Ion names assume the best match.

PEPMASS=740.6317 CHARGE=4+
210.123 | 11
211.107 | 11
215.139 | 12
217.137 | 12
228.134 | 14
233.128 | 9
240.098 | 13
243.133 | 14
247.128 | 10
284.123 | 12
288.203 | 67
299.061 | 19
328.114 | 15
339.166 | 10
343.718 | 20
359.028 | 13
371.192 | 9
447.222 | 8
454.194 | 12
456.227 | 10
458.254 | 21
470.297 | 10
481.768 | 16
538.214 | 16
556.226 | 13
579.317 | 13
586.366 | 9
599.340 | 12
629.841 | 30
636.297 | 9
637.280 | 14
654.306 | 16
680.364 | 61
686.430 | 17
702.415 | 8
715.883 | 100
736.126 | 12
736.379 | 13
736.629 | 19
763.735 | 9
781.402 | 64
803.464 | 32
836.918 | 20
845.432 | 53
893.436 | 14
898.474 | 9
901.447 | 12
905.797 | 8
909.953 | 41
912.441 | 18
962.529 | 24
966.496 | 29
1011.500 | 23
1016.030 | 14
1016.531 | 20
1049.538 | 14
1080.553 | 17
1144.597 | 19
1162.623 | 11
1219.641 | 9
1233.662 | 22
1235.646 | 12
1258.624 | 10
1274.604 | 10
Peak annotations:
715.883: y13²⁺
288.203: y2
781.402: y14²⁺
680.364: y12²⁺
845.432: y15²⁺
909.953: y16²⁺
629.841: y11²⁺
966.496: y17²⁺
1011.500: b9-NH3
458.254: y8²⁺
1016.531: y18²⁺ 13C
343.718: y5²⁺
836.918: y15-NH3²⁺
736.629: prec-NH3⁴⁺ 13C
1144.597: y20²⁺
1080.553: y19²⁺
686.430: y5
654.306: b6-H2O
1016.030: y18²⁺
228.134: b2
243.133: LE internal
893.436: b16-NH3²⁺
579.317: y10²⁺
736.379: prec-NH3⁴⁺
556.226: b5-NH3
736.126: prec-H2O⁴⁺
215.139: TL internal
454.194: b4-H2O
901.447: y16-NH3²⁺
1235.646: y22-H2O²⁺
210.123: b2-H2O
211.107: b2-NH3
470.297: KEVL internal
456.227: b8-H2O²⁺
339.166: b3-H2O
898.474: y8-NH3
371.192: LEQ internal
First choice: QVEDTVKEVLEQMATTLEGGDRIEIR
P(correct): 99%
Mods: none
Share of listed intensity explained: 70%
Bond coverage: 15 of 25
From protein: Integration host factor subunit beta (ihfB, B6EIY1)
Position in protein: 21-46
Species: Aliivibrio salmonicida
Order not shown by the fragments: Q1-V2, E3-V6, L17-E18, G19-D21, R22-E24, I25-R26

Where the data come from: The specimen is from Aliivibrio salmonicida LFI1238. Experimental condition: strain: LFI1238; medium: minimal medium with 1% beta-chitin as sole carbon source; time: mid-exponential phase. Protein cleavage by trypsin. Instrument used: Q Exactive. Fragmentation used: HCD.